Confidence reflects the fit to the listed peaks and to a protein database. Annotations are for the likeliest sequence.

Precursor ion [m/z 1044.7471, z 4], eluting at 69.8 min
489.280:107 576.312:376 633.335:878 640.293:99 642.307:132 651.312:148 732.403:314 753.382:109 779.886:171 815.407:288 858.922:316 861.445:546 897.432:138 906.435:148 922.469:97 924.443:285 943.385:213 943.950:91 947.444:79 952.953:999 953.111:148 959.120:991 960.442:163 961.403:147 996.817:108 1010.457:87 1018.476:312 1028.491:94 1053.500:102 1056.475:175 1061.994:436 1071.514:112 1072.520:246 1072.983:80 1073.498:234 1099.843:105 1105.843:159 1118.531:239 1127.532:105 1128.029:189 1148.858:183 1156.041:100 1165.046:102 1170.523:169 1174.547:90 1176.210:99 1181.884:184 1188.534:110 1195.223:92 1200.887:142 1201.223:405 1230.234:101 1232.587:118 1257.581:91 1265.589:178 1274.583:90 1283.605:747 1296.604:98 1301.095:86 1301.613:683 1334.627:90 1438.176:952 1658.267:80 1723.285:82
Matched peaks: none made
Best candidate: unknown
Precursor neutral mass: 4174.959 Da

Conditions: The origin of the sample is Homo sapiens. The sample: treatment: DSSO cross-linking. For digestion, trypsin was used. For these measurements the instrument was Orbitrap Fusion ETD and fragmentation was done by CID.